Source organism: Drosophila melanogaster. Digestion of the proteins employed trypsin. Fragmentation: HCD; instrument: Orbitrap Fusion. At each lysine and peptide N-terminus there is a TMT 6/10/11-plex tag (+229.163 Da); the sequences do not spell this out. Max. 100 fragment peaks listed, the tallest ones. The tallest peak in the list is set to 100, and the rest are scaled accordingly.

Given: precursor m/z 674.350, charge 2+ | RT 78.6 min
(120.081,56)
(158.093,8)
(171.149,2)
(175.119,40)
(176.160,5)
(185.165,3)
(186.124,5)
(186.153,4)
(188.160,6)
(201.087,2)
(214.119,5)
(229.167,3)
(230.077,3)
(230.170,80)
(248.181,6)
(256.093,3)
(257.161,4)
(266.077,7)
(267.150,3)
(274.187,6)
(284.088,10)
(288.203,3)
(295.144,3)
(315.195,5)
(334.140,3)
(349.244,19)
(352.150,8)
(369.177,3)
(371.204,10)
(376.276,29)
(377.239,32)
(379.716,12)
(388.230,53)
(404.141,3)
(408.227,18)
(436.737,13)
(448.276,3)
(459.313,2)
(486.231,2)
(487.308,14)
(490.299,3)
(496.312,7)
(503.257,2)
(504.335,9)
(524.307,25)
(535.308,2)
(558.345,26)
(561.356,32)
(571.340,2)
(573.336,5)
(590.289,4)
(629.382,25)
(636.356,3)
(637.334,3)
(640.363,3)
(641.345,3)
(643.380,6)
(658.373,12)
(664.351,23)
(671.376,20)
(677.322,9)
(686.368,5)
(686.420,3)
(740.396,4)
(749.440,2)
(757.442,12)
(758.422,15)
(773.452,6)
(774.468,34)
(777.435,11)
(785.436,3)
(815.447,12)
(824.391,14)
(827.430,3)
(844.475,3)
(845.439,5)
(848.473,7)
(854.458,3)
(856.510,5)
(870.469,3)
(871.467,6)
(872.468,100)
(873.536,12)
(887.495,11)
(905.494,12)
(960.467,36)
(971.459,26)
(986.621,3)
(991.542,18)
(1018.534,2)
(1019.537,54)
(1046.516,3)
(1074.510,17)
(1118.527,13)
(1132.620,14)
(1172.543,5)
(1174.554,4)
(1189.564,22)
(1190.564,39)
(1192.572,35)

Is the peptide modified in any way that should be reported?
Negative.

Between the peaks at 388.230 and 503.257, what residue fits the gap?
The gap amounts to 115.027; the matching residue is aspartate (D) at residue mass 115.027.

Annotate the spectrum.
immonium F	120.081
y1-17	158.093
y1	175.119
intact tag	230.170
y2-17	257.161
y2	274.187
a1	349.244
y3-17	371.204
b1	377.239
y3	388.230
SSDN internal	404.141
y8(2+)	486.231
a2	496.312
y4	503.257
b2	524.307
y5	590.289
a3	643.380
b3	671.376
y6	677.322
b4-18	740.396
y7	824.391
b5-18	827.430
b5	845.439
b6	960.467
y8	971.459
a7	1046.516
b7	1074.510

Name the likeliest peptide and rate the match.
FFFSSDNVR
How sure: 0.99
Close rivals: none found

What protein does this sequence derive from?
Thioredoxin-related transmembrane protein 2 homolog (CG11007, Q7JW12), residues 236 to 244.